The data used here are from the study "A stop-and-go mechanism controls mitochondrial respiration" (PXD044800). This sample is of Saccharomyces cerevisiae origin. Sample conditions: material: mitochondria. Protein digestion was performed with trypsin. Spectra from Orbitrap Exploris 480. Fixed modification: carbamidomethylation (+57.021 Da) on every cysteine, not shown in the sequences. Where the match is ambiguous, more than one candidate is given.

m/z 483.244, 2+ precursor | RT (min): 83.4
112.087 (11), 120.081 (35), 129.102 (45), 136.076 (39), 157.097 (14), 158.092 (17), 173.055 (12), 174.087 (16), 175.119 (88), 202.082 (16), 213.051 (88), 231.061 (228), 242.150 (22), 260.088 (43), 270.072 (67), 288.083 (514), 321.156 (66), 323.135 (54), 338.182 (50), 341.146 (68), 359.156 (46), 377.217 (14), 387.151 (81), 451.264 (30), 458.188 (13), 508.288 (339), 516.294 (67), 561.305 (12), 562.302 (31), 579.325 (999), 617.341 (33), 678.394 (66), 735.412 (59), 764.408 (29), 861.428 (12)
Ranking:
  NSFTPFPR [75%]
Peak labels: 112.087 (Imm-R-NH3), 120.081 (Imm-F), 158.092 (y1-NH3), 174.087 (a2), 175.119 (y1), 202.082 (b2), 321.156 (a3), 516.294 (y4), 617.341 (y5), 764.408 (y6)